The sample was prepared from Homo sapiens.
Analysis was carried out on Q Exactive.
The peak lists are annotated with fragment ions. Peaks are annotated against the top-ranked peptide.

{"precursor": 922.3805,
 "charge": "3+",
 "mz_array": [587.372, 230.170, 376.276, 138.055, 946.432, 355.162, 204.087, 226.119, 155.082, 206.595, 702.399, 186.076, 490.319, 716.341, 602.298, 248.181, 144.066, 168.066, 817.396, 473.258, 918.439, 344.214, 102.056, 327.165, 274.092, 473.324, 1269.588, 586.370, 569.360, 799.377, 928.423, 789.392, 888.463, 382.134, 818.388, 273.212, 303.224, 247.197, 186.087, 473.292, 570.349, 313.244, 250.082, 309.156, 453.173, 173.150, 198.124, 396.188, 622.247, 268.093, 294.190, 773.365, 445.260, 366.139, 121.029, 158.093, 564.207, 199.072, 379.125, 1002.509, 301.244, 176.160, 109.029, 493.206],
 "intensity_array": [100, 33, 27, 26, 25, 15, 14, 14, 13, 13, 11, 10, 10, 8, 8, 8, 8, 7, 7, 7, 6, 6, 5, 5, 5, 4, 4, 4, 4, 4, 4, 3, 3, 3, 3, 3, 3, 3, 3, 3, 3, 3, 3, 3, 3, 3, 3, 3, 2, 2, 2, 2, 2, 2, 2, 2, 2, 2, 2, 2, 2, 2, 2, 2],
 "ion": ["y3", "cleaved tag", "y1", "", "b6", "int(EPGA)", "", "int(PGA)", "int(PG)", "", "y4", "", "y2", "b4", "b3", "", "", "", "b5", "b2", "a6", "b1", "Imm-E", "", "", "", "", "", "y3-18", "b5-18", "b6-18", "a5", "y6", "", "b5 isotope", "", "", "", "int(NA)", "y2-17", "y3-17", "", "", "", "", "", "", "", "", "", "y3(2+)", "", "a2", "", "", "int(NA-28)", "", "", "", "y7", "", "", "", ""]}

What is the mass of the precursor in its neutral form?
Neutral mass: 2764.120 Da; formula: (m/z − 1.00728) × 3.

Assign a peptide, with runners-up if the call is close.
* (+229.16)-NEENTEPGAES(+79.97)S(+79.97)ENADDPNK(+229.16): 90%